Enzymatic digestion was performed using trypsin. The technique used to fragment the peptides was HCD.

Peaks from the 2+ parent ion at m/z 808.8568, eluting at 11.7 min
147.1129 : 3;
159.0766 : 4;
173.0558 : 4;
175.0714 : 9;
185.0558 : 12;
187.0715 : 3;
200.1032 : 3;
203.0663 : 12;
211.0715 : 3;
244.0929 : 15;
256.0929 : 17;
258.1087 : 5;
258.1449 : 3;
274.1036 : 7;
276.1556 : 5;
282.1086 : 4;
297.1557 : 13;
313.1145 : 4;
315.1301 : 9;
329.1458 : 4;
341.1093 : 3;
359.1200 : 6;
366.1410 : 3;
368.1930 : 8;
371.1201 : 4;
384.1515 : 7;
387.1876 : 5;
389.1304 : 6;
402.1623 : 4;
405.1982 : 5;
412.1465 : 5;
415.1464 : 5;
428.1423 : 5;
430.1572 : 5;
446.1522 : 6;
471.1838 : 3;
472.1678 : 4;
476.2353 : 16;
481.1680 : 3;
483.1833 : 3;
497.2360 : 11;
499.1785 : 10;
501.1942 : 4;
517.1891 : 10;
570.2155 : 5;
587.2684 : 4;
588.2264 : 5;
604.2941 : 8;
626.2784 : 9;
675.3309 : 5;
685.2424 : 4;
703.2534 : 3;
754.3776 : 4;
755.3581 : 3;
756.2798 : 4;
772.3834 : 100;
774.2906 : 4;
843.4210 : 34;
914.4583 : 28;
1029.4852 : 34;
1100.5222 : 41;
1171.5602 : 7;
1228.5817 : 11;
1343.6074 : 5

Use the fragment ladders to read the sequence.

The 2+ precursor ion, m/z 808.8568, has neutral mass 1615.699 Da.

From the C-terminus, the y series, with water plus one proton (19.018) as its origin:
y1 147.1129: +128.0951 = K
y2 276.1556: +129.0427 = E
y3 405.1982: +129.0426 = E
y4 476.2353: +71.0371 = A
y5 604.2941: +128.0588 = Q
y6 675.3309: +71.0368 = A
y7 772.3834: +97.0525 = P
y8 843.4210: +71.0376 = A
y9 914.4583: +71.0373 = A
y10 1029.4852: +115.0269 = D
y11 1100.5222: +71.0370 = A
y12 1171.5602: +71.0380 = A
y13 1228.5817: +57.0215 = G
y14 1343.6074: +115.0257 = D
Step from the final y ion to the whole peptide (MH+): 273.10 = a gap consistent with S + W

b series (read from the N-terminus; start 1.007, a proton):
b2 203.0663: +202.0590 = a gap consistent with A + M, or C + V, or D + S
b3 274.1036: +71.0373 = A
b4 389.1304: +115.0268 = D
b5 446.1522: +57.0218 = G
b6 517.1891: +71.0369 = A
b7 588.2264: +71.0373 = A
b8 703.2534: +115.0270 = D
b9 774.2906: +71.0372 = A

From these steps alone: <gap 202.0590>ADGAADAAPAQAEEK.

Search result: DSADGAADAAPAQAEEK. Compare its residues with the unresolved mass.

DS accounts for the 202.0590 gap (calc. 202.059).
The peptide's calculated mass is 1615.696 Da.

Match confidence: confident
Peak labels: 147.1129 -> y1, 159.0766 -> internal SA, 173.0558 -> internal DG, 175.0714 -> a2, 185.0558 -> b2-H2O, 187.0715 -> internal AD, 200.1032 -> internal AQ, 203.0663 -> b2, 244.0929 -> internal ADG, 256.0929 -> b3-H2O, 258.1087 -> internal AAD, 258.1449 -> y2-H2O, 274.1036 -> b3, 276.1556 -> y2, 297.1557 -> internal PAQ, 315.1301 -> internal ADGA, 329.1458 -> internal QAE, 368.1930 -> internal APAQ, 371.1201 -> b4-H2O, 387.1876 -> y3-H2O, 389.1304 -> b4, 405.1982 -> y3, 428.1423 -> b5-H2O, 446.1522 -> b5, 476.2353 -> y4, 497.2360 -> internal PAQAE, 499.1785 -> b6-H2O, 517.1891 -> b6, 570.2155 -> b7-H2O, 587.2684 -> y5-NH3, 588.2264 -> b7, 604.2941 -> y5, 626.2784 -> internal PAQAEE, 675.3309 -> y6, 685.2424 -> b8-H2O, 703.2534 -> b8, 754.3776 -> y7-H2O, 755.3581 -> y7-NH3, 756.2798 -> b9-H2O, 772.3834 -> y7, 774.2906 -> b9, 843.4210 -> y8, 914.4583 -> y9, 1029.4852 -> y10, 1100.5222 -> y11, 1171.5602 -> y12, 1228.5817 -> y13, 1343.6074 -> y14